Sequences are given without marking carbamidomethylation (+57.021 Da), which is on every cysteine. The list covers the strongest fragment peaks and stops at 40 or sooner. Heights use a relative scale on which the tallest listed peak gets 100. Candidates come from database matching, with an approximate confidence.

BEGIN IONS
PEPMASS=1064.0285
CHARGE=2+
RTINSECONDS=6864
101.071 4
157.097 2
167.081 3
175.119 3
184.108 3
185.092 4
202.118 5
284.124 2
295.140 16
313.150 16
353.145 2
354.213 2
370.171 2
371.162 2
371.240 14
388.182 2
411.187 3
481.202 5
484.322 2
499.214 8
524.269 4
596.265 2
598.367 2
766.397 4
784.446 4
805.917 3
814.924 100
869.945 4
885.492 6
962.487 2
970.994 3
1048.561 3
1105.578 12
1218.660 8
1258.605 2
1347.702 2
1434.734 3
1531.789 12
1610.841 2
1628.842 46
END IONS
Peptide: ADPSQPPSELGYTWNIPVR (prob. 0.99)
Mods: none | Theoretical neutral mass: 2126.0433 Da | Precursor mass error: -0.4 ppm | Cleavages seen: 15 of 18 | Protein match: Glutamyl aminopeptidase (Enpep, P16406) | Species: Mus musculus | Stretches of unproven order: A1-D2, S4-Q5, P17-V18
Fragment ions: y1 +R 175.119 | y3 +PV 371.240 | y4 +I 484.322 | y5 +N 598.367 | y6 +W 784.446 | y7 +T 885.492 | y8 +Y 1048.561 | y9 +G 1105.578 | y10 +L 1218.660 | y11 +E 1347.702 | y12 +S 1434.734 | y13 +P 1531.789 | y13++ 766.397 | y14 +P 1628.842 | y14++ 814.924 | y17++ +PSQ 970.994 | b3 +ADP 284.124 | b5 +SQ 499.214 | b6 +P 596.265 | y3-NH3 354.213 | y14-H2O 1610.841 | y14-H2O++ 805.917 | y15-H2O++ 869.945 | y17-NH3++ 962.487 | b4-H2O 353.145 | b5-H2O 481.202 | int(PS-CO) 157.097 | int(PS-H2O) 167.081 | int(PS) 185.092 | int(PSQ-H2O) 295.140 | int(PSQ) 313.150 | int(PPSE) 411.187 | int(PPSEL) 524.269 | Q immonium 101.071

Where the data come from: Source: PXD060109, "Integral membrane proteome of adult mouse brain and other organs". Organism(s): Mus musculus. Experimental condition: genotype: wild type; material: kidney; extract: integral membrane fraction (carbonate-extracted); time: adult. Enzyme: trypsin.